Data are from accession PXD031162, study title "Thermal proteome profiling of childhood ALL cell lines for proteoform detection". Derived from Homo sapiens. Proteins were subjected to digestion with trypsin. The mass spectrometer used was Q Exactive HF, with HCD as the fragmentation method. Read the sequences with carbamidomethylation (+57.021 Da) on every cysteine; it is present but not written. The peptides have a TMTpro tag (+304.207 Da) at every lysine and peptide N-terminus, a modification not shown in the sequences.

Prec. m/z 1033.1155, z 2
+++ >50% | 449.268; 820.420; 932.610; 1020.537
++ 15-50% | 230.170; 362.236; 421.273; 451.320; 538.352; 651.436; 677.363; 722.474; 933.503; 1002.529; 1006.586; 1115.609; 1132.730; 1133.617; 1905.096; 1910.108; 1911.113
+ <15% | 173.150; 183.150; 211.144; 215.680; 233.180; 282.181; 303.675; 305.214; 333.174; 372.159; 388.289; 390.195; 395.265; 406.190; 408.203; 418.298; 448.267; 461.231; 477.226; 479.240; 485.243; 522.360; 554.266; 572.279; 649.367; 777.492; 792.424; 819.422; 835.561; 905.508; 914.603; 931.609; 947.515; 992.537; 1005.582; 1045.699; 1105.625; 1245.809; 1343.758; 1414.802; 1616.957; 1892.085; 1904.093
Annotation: 451.32: y1, 538.35: y2, 651.44: y3, 722.47: y4, 835.56: y5, 932.61: y6, 1045.70: y7, 1132.73: y8, 1245.81: y9, 1616.96: y12, 362.24: b1, 449.27: b2, 677.36: b4, 820.42: b5, 933.50: b6, 1020.54: b7, 1133.62: b8, 1343.76: b10, 1414.80: b11, 914.60: y6-H2O, 1002.53: b7-H2O, 1115.61: b8-H2O, 421.27: a2, 649.37: a4, 792.42: a5, 905.51: a6, 992.54: a7, 1105.63: a8, 183.15: internal LP-CO, 211.14: internal LP, 282.18: internal PIA, 372.16: internal PME[Methyl], 395.27: internal LPIA, 485.24: internal PME[Methyl]I, 572.28: internal PME[Methyl]IS, 305.21: intact tag
Peptide call: GSPME[Methyl]ISLPIALSK (0.90)
Molecular formula: C81[13C]14H163N17[15N]4O26S; Calculated mass: 2064.2150 Da; Precursor error: +0.7 ppm; Matched intensity: 78%; Bond coverage: 12 of 13; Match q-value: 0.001; Source protein: Leukotriene A-4 hydrolase (LTA4H, P09960); Taxon: Homo sapiens; Precursor neutral mass: 2064.216 Da